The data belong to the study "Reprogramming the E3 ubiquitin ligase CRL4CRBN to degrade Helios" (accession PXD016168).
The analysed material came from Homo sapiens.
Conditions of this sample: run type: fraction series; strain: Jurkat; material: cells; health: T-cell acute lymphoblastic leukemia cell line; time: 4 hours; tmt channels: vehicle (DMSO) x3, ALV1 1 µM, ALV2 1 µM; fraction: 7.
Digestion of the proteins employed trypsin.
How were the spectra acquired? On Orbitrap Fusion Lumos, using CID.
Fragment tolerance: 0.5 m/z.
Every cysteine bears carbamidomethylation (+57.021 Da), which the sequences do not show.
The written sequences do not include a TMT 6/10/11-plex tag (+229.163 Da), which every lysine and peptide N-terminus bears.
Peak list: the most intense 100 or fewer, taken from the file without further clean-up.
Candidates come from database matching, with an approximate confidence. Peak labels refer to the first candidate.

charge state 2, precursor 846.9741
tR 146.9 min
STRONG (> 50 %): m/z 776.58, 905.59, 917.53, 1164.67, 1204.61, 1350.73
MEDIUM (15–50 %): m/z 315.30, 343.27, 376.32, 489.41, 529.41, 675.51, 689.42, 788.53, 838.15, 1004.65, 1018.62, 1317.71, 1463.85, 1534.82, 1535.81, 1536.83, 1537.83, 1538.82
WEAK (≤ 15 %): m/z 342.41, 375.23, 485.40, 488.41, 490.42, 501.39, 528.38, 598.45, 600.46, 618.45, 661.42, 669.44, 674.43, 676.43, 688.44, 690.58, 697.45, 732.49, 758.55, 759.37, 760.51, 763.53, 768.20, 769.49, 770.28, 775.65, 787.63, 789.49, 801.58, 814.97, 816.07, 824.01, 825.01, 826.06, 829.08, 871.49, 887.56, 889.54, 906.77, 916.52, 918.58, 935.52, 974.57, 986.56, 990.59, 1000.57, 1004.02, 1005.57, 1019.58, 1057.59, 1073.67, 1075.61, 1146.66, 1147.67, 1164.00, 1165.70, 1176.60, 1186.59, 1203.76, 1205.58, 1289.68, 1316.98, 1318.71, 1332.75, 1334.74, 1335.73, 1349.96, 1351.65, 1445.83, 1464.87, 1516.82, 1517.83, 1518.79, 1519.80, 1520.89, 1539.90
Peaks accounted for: y1 at 376.32, y2 at 489.41, y3 at 618.45, y4 at 675.51, y5 at 776.58, y6 at 905.59, y7 at 1004.65, y8 at 1164.67, y9 at 1350.73, b1 at 343.27, b2 at 529.41, b3 at 689.42, b4 at 788.53, b5 at 917.53, b6 at 1018.62, b7 at 1075.61, b8 at 1204.61, b9 at 1317.71, y3-H2O at 600.46, y5-H2O at 758.55, y6-H2O at 887.56, y8-H2O at 1146.66, y8-NH3 at 1147.67, y9-H2O at 1332.75, b6-H2O at 1000.57, b7-H2O at 1057.59, a1 at 315.30, a2 at 501.39, a3 at 661.42, a4 at 760.51, a5 at 889.54, a6 at 990.59, a8 at 1176.60, a9 at 1289.68, precursor-H2O++ at 838.15, y2 isotope at 490.42, y4 isotope at 676.43, b3 isotope at 690.58, y5-H2O isotope at 759.37, b4 isotope at 789.49, y6 isotope at 906.77, b5 isotope at 918.58, y7 isotope at 1005.57, b6 isotope at 1019.58, y8 isotope at 1165.70, b8 isotope at 1205.58, b9 isotope at 1318.71, y9 isotope at 1351.65
Peptide matches:
* LWCVETGEIK - 0.99
Mods: only the fixed ones
Elemental formula: C71[13C]8H127N15[15N]2O21S
Monoisotopic mass: 1691.9322 Da
Precursor mass error: +0.8 ppm
Intensity explained: 73%
Bonds covered: 9 of 9
Measured neutral mass: 1691.934 Da